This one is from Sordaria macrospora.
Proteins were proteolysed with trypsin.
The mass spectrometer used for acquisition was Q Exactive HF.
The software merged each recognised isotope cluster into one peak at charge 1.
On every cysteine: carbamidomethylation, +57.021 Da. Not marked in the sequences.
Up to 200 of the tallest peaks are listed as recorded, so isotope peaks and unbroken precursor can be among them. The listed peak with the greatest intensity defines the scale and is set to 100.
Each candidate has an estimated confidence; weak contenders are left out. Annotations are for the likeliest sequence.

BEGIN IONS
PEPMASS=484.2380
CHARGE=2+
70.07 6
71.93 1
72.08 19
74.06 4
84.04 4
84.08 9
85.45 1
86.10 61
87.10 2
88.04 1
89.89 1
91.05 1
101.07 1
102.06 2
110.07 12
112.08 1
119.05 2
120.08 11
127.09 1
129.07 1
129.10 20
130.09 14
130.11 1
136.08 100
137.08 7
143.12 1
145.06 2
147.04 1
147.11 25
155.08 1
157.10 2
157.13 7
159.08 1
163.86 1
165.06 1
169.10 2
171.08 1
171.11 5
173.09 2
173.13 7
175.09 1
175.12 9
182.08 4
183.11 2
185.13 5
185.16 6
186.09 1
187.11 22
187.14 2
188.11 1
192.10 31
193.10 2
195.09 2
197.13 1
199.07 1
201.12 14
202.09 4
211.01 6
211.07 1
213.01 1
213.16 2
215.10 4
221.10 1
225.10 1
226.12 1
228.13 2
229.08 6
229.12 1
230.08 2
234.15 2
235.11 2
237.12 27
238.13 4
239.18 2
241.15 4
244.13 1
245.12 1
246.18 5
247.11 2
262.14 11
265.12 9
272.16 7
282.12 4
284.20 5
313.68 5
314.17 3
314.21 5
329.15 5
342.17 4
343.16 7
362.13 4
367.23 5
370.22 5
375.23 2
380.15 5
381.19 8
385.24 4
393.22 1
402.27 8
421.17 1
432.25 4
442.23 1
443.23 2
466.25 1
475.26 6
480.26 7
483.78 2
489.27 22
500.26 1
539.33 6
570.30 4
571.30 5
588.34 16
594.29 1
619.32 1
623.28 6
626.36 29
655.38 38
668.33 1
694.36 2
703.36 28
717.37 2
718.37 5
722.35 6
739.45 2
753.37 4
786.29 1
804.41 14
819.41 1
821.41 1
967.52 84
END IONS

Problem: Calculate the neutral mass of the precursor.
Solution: The expression (m/z − 1.00728) × 2 evaluates to 966.461 Da.

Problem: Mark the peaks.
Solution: 147.11: y1+; 262.14: y2+; 375.23: y3+; 432.25: y4+; 489.27: y5+; 588.34: y6+; 703.36: y7+; 804.41: y8+; 265.12: b2+; 380.15: b3+; 129.10: y1-H2O+; 130.09: y1-NH3+; 244.13: y2-H2O+; 247.11: b2-H2O+; 362.13: b3-H2O+; 237.12: a2+; 143.12: internal GL-CO; 157.10: internal VG; 171.11: internal GL; 187.11: internal DV-CO; 201.12: internal LD-CO; 215.10: internal DV; 228.13: internal GGL; 229.12: internal LD; 329.15: internal DVGG; 343.16: internal GGLD; 72.08: immonium V; 74.06: immonium T; 84.08: immonium K-NH3; 86.10: immonium L/I; 88.04: immonium D; 136.08: immonium Y; 87.10: immonium L/I isotope; 130.11: y1-H2O+ isotope; 137.08: immonium Y isotope; 188.11: internal DV-CO isotope; 238.13: a2+ isotope

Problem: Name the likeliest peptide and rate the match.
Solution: {"YTDVGGLDK": 0.99}

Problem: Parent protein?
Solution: 26S proteasome regulatory subunit 6A (SMACR_07333, A0A8S8ZH55), residues 206 to 214.

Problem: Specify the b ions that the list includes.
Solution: b2 and b3.

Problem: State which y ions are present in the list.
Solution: y1, y2, y3, y4, y5, y6, y7 and y8.